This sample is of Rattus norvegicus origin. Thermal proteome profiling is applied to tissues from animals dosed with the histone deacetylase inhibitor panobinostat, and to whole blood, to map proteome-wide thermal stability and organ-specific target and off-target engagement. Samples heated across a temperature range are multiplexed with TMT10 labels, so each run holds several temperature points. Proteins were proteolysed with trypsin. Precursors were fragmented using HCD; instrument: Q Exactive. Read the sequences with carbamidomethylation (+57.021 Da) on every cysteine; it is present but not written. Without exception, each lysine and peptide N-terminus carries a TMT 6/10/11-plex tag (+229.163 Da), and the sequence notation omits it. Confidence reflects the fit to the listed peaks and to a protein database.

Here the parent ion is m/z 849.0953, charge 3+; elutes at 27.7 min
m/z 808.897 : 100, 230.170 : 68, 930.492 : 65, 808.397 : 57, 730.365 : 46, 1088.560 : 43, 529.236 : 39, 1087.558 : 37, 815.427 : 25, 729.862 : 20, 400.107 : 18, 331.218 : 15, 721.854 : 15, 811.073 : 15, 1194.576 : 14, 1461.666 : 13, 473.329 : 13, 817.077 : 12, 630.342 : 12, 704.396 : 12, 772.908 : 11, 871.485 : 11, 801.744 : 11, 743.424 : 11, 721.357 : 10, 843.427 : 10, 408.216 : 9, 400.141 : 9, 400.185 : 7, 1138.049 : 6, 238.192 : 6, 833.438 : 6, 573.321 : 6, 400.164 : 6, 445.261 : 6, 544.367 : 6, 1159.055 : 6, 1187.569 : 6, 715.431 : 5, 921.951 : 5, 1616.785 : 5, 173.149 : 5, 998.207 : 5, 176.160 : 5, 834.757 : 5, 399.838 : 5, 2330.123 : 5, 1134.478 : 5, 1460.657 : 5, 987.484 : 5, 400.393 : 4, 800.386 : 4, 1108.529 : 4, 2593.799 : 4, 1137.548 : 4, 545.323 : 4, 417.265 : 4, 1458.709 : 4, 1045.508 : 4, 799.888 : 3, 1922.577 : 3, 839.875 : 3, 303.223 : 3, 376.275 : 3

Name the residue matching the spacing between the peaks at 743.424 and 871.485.
Difference 128.061, in line with glutamine (Q) (residue mass 128.059).

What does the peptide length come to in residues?
Residues: 18.

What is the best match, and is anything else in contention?
TNQGLQTDQREDPECAKP (confidence 99%)

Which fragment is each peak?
{"230.170": "whole tag", "303.223": "a1", "331.218": "b1", "408.216": "y5-H2O++", "417.265": "a2", "445.261": "b2", "473.329": "y2", "529.236": "int(DQRE)", "544.367": "y3", "545.323": "a3", "573.321": "b3", "630.342": "b4", "704.396": "y4", "715.431": "a5", "721.357": "y10-NH3++", "721.854": "y10-NH3++ 13C", "729.862": "y10++", "743.424": "b5", "799.888": "b12-NH3++", "800.386": "b12-NH3++ 13C", "808.397": "b12++", "808.897": "b12++ 13C", "815.427": "y5-H2O", "833.438": "y5", "843.427": "parent-NH3+++", "871.485": "b6", "930.492": "y6", "1087.558": "b8", "1088.560": "b8 13C", "1458.709": "y10"}